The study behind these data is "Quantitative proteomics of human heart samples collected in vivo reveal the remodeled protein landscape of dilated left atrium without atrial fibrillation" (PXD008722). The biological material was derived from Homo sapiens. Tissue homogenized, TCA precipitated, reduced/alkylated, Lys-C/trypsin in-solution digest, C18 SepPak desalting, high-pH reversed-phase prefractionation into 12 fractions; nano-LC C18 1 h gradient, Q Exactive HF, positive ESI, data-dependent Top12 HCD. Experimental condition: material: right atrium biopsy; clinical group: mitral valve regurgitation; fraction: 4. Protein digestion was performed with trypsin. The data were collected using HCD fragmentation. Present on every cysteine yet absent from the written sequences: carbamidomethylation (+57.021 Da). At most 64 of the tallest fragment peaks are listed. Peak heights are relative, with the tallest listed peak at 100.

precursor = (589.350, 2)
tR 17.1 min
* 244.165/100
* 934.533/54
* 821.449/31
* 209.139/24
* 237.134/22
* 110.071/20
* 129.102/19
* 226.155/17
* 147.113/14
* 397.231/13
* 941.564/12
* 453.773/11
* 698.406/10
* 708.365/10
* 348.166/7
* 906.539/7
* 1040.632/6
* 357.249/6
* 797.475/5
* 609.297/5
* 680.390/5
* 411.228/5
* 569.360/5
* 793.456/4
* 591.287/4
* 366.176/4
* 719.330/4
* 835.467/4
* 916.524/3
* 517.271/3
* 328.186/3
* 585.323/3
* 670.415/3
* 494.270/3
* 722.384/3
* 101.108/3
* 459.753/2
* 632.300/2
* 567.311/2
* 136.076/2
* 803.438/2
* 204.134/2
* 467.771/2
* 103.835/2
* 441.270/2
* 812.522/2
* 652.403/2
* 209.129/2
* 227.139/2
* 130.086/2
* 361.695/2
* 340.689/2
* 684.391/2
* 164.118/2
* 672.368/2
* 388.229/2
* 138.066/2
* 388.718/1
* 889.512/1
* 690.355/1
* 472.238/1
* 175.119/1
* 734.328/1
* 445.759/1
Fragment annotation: 101.108 (imm K) | 110.071 (imm H) | 129.102 (y1-H2O) | 130.086 (y1-NH3) | 147.113 (y1) | 209.139 (a2) | 226.155 (y2-H2O) | 227.139 (y2-NH3) | 237.134 (b2) | 244.165 (y2) | 328.186 (int. DVL) | 348.166 (b3-H2O) | 357.249 (y3) | 366.176 (b3) | 411.228 (b7²⁺) | 441.270 (int. DVLI) | 467.771 (b8²⁺) | 472.238 (int. VEKD) | 494.270 (b4) | 591.287 (b5-H2O) | 609.297 (b5) | 690.355 (b6-H2O) | 708.365 (b6) | 793.456 (a7) | 803.438 (b7-H2O) | 812.522 (y7) | 821.449 (b7) | 906.539 (a8) | 916.524 (b8-H2O) | 934.533 (b8) | 941.564 (y8) | 1040.632 (y9)
Putative peptide: HVEKDVLIPK (0.99)
Mods: none
Elemental formula: C54H92N14O15
Bonds covered: 9 of 9
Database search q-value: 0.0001
Taxon: Homo sapiens